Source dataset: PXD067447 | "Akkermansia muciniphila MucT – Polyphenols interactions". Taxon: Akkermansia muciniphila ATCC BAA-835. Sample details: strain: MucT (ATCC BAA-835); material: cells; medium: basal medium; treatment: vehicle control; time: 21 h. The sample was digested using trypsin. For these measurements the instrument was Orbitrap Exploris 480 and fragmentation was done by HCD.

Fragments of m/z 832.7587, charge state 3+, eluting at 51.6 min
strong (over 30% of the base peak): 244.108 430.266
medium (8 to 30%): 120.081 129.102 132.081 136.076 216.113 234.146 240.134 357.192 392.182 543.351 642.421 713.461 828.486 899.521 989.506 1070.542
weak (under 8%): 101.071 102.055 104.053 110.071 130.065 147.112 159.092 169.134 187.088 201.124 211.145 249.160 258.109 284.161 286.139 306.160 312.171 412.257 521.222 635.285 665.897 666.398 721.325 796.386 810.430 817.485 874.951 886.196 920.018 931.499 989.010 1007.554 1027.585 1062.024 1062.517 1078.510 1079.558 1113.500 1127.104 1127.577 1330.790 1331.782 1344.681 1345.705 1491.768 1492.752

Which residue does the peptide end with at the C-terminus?
K (lysine).

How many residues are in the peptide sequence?
22 residues.

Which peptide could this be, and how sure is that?
GWIYDIEKFGMEQADAVIPVSK
Posterior probability: 0.99
Other contenders: none close

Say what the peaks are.
- y4, 430.266
- b2, 244.108
- y1-H2O, 129.102
- a2, 216.113
- b3, 357.192
- y2, 234.146
- y8, 828.486
- y5, 543.351
- y19^2, 1070.542
- y9, 899.521
- immonium F, 120.081
- immonium Y, 136.076
- y7, 713.461
- y18^2 iso1, 989.506
- int IYD, 392.182
- y6, 642.421
- y15^2, 810.430
- immonium W, 159.092
- y13, 1344.681
- y18^2, 989.010
- y19-NH3^2 iso1, 1062.517
- y16^2, 874.951
- y10, 1027.585
- immonium Q, 101.071
- int PVS, 284.161
- y17^2, 931.499
- int IP, 211.145
- y4-H2O, 412.257
- immonium E, 102.055
- y14, 1491.768
- immonium M, 104.053
- y1, 147.112
- int DAV, 286.139
- b5, 635.285
- int EQ, 258.109
- y19-NH3^2, 1062.024

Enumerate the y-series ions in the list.
y1, y2, y4, y5, y6, y7, y8, y9, y10, y13, y14, y15, y16, y17, y18 and y19.

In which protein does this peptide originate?
starch synthase (Amuc_1869, B2UN72), residues 197 to 218.